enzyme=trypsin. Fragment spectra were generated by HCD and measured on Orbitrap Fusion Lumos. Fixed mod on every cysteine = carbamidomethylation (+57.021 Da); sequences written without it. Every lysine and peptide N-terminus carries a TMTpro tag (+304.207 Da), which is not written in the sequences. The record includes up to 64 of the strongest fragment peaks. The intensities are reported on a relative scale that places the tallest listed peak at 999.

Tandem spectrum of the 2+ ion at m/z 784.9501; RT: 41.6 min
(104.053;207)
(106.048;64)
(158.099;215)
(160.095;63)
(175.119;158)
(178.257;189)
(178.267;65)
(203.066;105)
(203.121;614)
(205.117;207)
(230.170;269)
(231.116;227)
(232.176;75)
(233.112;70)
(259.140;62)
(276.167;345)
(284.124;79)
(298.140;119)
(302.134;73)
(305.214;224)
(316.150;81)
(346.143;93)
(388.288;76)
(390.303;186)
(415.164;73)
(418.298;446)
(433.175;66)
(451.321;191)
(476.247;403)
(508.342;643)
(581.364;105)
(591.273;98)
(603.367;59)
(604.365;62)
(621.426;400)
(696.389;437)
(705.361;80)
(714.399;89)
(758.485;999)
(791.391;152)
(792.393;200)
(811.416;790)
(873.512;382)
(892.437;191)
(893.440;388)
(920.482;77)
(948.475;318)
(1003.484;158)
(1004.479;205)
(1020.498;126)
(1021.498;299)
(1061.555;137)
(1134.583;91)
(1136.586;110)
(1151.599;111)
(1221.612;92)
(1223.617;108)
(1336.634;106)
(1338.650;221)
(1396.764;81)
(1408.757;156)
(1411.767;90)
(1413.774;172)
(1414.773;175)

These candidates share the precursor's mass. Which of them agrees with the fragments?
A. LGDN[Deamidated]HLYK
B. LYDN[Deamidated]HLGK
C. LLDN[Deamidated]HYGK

Choose B, LYDN[Deamidated]HLGK. How many b and y ions does each candidate match? 4 for A, 12 for B and 5 for C.

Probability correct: 99%
Fragment annotation: 451.321 y1, 508.342 y2, 621.426 y3, 758.485 y4, 873.512 y5, 1151.599 y7, 418.298 b1, 581.364 b2, 696.389 b3, 811.416 b4, 948.475 b5, 1061.555 b6, 1134.583 y7-NH3, 390.303 a1, 920.482 a5, 305.214 cleaved tag